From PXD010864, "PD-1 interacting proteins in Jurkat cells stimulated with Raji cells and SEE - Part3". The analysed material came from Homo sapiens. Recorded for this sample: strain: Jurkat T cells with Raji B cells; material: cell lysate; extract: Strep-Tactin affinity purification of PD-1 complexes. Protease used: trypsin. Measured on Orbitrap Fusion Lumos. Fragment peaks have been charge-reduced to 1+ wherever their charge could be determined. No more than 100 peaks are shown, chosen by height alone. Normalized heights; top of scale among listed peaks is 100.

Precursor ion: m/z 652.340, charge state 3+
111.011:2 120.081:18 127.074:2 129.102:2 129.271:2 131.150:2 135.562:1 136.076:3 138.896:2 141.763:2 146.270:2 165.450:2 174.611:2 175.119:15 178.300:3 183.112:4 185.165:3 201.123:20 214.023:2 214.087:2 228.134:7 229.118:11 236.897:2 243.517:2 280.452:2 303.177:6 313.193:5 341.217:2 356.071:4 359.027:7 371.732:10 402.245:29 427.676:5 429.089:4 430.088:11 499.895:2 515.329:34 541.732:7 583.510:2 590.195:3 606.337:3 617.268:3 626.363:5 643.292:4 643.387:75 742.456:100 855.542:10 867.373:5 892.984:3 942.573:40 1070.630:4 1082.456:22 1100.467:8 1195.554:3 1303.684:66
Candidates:
* EVFFM[Oxidation]NTQSIVQLVQR	99%
Formula: C87H139N23O26S
Intensity explained: 70%
Bonds covered: 10 of 15
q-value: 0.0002
From protein: Acetyl-CoA carboxylase 1 (ACACA, Q13085)
Location: 959-974
Neutral mass: 1953.998 Da
Residues the ladder does not order: E1-V2, F3-T7
Fragment matches: 175.119 (y1), 303.177 (y2), 402.245 (y3), 515.329 (y4), 643.387 (y5), 742.456 (y6), 371.732 (y6 2+), 855.542 (y7), 942.573 (y8), 1070.630 (y9), 229.118 (b2), 1100.467 (b9), 626.363 (y5-NH3), 867.373 (b7-H2O), 1082.456 (b9-H2O), 201.123 (a2), 228.134 (int. VQ), 341.217 (int. IVQ), 120.081 (immonium F)